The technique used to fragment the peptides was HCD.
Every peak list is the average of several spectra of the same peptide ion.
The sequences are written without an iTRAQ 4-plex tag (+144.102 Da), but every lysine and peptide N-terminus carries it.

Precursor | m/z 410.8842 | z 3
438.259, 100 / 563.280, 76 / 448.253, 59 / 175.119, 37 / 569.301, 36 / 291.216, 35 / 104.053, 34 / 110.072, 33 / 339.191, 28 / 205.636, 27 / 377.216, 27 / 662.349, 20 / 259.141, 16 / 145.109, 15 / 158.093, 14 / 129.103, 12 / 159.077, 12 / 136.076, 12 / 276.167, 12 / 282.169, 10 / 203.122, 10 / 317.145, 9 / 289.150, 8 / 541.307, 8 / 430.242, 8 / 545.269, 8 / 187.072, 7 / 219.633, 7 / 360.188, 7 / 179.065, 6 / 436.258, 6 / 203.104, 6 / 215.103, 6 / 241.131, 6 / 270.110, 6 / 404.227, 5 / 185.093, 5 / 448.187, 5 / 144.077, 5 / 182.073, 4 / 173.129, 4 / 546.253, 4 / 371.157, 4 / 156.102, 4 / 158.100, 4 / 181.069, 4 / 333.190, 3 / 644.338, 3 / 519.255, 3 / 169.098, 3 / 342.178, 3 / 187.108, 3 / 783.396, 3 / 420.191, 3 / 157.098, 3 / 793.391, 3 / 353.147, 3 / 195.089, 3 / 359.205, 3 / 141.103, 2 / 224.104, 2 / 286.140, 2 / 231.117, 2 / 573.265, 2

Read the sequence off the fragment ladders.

Since the precursor at m/z 410.8842 has charge 3+, its neutral mass is 1229.631 Da.

The y series goes from the C-terminus, and its starting value is water plus a proton (19.018):
y1 175.119: +156.101 = R
y2 276.167: +101.048 = T
y3 377.216: +101.049 = T
y4 448.253: +71.037 = A
y5 563.280: +115.027 = D
y6 662.349: +99.069 = V
y7 793.391: +131.042 = M
Gap from the last y ion to MH+: 437.25 = tentatively H + R, after taking off the terminal +144.10, order unknown

b series | from N-terminus | start H+ (1.007):
b1 282.169: +281.162 = H with the terminal +144.10
b2 339.191: +57.022 = G
b3 438.259: +99.068 = V
b4 569.301: +131.042 = M
b6 783.396: +214.095 = tentatively D + V, order unknown

We match the spectrum to HGVMVDATTR, calculated mass 1229.631 Da.

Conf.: 0.99
Fragment ions: {"175.12": "y_1 +R", "276.17": "y_2 +T", "377.22": "y_3 +T", "448.25": "y_4 +A", "563.28": "y_5 +D", "662.35": "y_6 +V", "793.39": "y_7 +M", "282.17": "b_1 +H", "339.19": "b_2 +G", "438.26": "b_3 +V", "219.63": "b_3++", "569.30": "b_4 +M", "783.40": "b_6 +VD", "158.09": "y_1-NH3", "259.14": "y_2-NH3", "359.21": "y_3-H2O", "360.19": "y_3-NH3", "430.24": "y_4-H2O", "545.27": "y_5-H2O", "546.25": "y_5-NH3", "644.34": "y_6-H2O", "541.31": "a_4", "129.10": "internal GV-CO", "157.10": "internal GV", "159.08": "internal DA-CO", "185.09": "internal TT-H2O", "187.07": "internal DA", "187.11": "internal VD-CO", "203.10": "internal TT", "203.12": "internal VM-CO", "215.10": "internal VD", "231.12": "internal VM", "286.14": "internal VDA", "104.05": "Imm-M", "110.07": "Imm-H", "145.11": "cleaved tag"}